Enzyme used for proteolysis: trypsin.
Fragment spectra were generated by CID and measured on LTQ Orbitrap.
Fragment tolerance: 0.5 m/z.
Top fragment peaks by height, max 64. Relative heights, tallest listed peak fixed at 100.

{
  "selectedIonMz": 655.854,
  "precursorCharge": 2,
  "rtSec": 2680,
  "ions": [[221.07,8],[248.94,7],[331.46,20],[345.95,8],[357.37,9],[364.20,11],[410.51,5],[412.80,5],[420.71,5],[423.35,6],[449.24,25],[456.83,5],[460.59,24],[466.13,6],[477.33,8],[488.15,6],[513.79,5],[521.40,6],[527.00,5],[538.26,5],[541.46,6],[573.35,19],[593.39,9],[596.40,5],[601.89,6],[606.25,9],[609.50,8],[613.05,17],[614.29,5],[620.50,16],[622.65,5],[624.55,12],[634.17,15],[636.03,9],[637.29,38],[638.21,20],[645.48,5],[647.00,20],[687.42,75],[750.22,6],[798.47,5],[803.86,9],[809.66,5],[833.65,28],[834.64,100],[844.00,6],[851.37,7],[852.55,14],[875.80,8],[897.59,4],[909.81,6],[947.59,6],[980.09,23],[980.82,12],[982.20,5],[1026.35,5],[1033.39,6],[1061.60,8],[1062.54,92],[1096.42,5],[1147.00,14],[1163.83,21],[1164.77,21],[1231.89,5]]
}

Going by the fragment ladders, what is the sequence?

For precursor m/z 655.854 and charge 2+: neutral mass 1309.693 Da.

Here is the y series, read from the C-terminus and starting from water plus a proton (19.018):
y? 331.46: +312.44 = perhaps R + R
y? 460.59: +129.13 = E
y? 573.35: +112.76 = L/I
y? 687.42: +114.07 = N
y? 834.64: +147.22 = F
y? 947.59: +112.95 = L/I
y? 1062.54: +114.95 = D
y? 1163.83: +101.29 = T
MH+ minus the last y ion: 146.87 = F

Reading the b ions from the N-terminus, with a proton (1.007) as the start:
b? 364.20: +363.19 = a gap of unknown composition
b? 477.33: +113.13 = L/I
b? 624.55: +147.22 = F
b? 980.82: +356.27 = a gap of unknown composition
b? 1164.77: +183.95 = maybe A + L/I, or P + S; order not shown
Step from the last b ion to MH+ less water: 127.92 = K/Q

That gives FTDLFNLE[183.95 Da](K/Q); these steps do not settle the rest. Mass does not tell L from I, so L stands for either.

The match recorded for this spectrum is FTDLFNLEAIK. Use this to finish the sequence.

The gap of 183.95 is AI, calculated 184.121.
The peptide's calculated mass is 1309.692 Da.

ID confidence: almost certain, 99%
Identified fragments:
- y3, 331.46
- y4, 460.59
- y5, 573.35
- y6, 687.42
- y7, 834.64
- y8, 947.59
- y9, 1062.54
- y10, 1163.83
- b3, 364.20
- b4, 477.33
- b5, 624.55
- b8, 980.82
- b10, 1164.77
- b7-H2O, 833.65
- a5, 596.40
- precursor-H2O^2, 647.00